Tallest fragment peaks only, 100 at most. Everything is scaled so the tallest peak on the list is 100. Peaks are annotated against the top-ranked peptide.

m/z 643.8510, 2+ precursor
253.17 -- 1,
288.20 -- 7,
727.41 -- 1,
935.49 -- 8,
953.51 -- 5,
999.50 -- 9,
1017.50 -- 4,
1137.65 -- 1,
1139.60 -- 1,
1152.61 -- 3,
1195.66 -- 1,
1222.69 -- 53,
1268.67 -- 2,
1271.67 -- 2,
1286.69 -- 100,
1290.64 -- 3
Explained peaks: [(1286.69, "precursor"), (999.50, "b(8)"), (935.49, "b(8)-CH4SO"), (288.20, "y(2)"), (953.51, "y(8)-CH4SO"), (1017.50, "y(8)"), (727.41, "y(6)-CH4SO"), (253.17, "b(2)-NH3")]
Candidates, best first:
1. LRPEM(ox)LQDLR, probability 0.60
2. none of these, probability 0.40
Precursor neutral mass: 1285.687 Da

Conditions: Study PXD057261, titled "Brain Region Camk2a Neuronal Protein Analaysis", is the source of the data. Sample species: Mus musculus. Sample conditions: extract: BONCAT-labelled protein enrichment (DBCO beads). Peptides were produced with trypsin as the protease. Acquired on timsTOF Pro.